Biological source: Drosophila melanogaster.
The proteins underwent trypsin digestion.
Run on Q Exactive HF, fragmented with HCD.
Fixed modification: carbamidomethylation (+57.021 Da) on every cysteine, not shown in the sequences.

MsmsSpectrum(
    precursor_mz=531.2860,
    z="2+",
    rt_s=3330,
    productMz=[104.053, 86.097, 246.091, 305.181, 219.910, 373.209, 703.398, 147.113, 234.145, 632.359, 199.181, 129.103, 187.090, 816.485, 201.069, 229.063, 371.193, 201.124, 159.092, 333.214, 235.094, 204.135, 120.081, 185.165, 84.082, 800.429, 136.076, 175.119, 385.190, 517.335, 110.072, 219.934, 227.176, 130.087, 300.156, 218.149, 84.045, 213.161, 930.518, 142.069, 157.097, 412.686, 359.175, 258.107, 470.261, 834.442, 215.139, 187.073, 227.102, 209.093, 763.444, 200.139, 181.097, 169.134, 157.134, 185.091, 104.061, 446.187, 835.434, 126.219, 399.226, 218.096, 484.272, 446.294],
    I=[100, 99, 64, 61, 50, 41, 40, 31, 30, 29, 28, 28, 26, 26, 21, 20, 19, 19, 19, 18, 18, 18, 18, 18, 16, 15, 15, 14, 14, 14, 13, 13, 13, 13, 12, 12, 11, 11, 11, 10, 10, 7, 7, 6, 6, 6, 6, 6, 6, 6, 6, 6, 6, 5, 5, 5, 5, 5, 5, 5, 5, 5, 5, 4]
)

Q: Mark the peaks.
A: 147.113 y1 +K, 234.145 y2 +S, 333.214 y3 +V, 446.294 y4 +L, 517.335 y5 +A, 632.359 y6 +D, 703.398 y7 +A, 816.485 y8 +L, 930.518 y9 +N, 246.091 b2 +MN, 359.175 b3 +L, 129.103 y1-H2O, 130.087 y1-NH3, 229.063 b2-NH3, 218.096 a2, 185.165 LV-CO internal, 187.073 AD internal, 213.161 LV internal, 258.107 ADA internal, 300.156 LAD internal, 371.193 LADA internal, 399.226 DALV internal, 84.082 immonium K-NH3, 86.097 immonium L/I, 104.053 immonium M

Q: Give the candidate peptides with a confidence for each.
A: MNLADALVSK, firm, 99%